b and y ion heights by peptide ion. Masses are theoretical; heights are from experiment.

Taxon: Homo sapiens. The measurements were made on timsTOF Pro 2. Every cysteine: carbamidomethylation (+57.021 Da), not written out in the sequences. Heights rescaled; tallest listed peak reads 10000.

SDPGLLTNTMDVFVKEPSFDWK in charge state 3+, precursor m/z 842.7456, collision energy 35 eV
333.1921  6040 y2
448.2191  2170 y3
470.2245  7642 b5
518.7585  6040 y8++
682.3195  1132 y5
684.3563  2546 b7
691.3611  10000 y11++
779.3723  4058 y6
864.9187  2264 y14++
921.9402  1132 y15++
972.4641  2925 y16++
1029.0061  3584 y17++
1030.4874  4529 b10
1162.5852  4434 y20++

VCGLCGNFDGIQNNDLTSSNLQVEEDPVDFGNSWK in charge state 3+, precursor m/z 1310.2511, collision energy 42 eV
420.2242  1219 y3
590.2425  6831 b5
591.2885  4023 y5
738.3569  10000 y6
761.3069  5854 b7
853.3839  2561 y7
1049.5051  3660 y9
1133.0371  7803 y20++
1164.5320  1586 y10
1190.5507  7925 y21++
1193.5078  1708 b11
1247.5720  3293 y22++
1293.5746  1219 y11
1304.5935  4512 y23++
1321.5664  1219 b12
1368.6228  4146 y24++
1422.6172  2927 y12
1521.6857  3049 y13
1584.7233  6221 y28++

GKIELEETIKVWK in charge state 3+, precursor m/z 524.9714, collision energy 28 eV
299.2078  5669 b3
333.1921  6890 y2
428.2504  3223 b4
432.2605  6890 y3
516.7899  5225 y8++
541.3344  1111 b5
560.3555  8223 y4
573.3319  9443 y9++
637.8531  10000 y10++
670.3770  2556 b6
673.4396  1333 y5
694.3952  3889 y11++
774.4872  8110 y6
799.4196  3555 b7
900.4673  2333 b8
903.5298  2333 y7
1032.5724  5444 y8
1141.6464  2556 b10
1145.6565  3999 y9
1274.6991  2444 y10

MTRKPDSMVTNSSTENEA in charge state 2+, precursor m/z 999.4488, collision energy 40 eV
389.1966  2106 b3
517.2915  4211 b4
563.2308  7896 y5
650.2628  2456 y6
729.3712  2456 b6
1046.5122  1754 b9
1147.5598  1754 b10
1269.5264  10000 y12
1348.6348  1754 b12
1481.6061  6489 y14
1536.7145  2106 b14

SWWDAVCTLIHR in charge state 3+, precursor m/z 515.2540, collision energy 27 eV
312.1779  948 y2
400.2158  3103 y6++
425.2619  5171 y3
449.7500  2156 y7++
538.3460  3794 y4
542.7820  5688 y9++
635.8217  10000 y10++
639.3937  2328 y5
799.4243  6636 y6
898.4927  5000 y7
969.5298  862 y8

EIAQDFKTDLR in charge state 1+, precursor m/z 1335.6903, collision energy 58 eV
288.2030  10000 y2
504.2776  4888 y4
779.4410  9775 y6
1048.4945  3110 b9
1206.6477  6445 y10

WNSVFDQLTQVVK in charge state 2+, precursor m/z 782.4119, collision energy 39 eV
246.1812  2258 y2
301.1295  8604 b2
345.2496  2581 y3
388.1615  9463 b3
473.3082  2795 y4
487.2299  1290 b4
574.3559  9033 y5
687.4399  2581 y6
815.4985  6450 y7
930.5255  2581 y8
1077.5939  10000 y9
1176.6624  3765 y10
1263.6943  3118 y11
1377.7373  4302 y12

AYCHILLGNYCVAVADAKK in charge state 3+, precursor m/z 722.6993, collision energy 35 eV
275.2078  1631 y2
346.2449  2411 y3
351.7109  6240 y7++
395.1384  1702 b3
401.2451  4609 y8++
461.2718  3831 y4
464.7391  3262 b8++
481.2604  3901 y9++
521.7606  2625 b9++
532.1973  3831 b4
532.3090  5459 y5
562.7921  851 y10++
603.2922  3403 b10++
631.3774  10000 y6
645.2814  4609 b5
648.3243  2766 y12++
683.3076  4680 b11++
702.4145  9858 y7
704.8663  3262 y13++
758.3654  6382 b6
761.4083  8511 y14++
801.4829  6455 y8
817.8945  4893 b14++
871.4495  3191 b7
886.4798  3760 y16++
928.4709  851 b8
961.5135  5317 y9
1042.5139  5176 b9
1124.5769  780 y10
1205.5771  4255 b10
1295.6412  4539 y12
1408.7253  922 y13
1464.6763  2979 b12
1535.7134  709 b13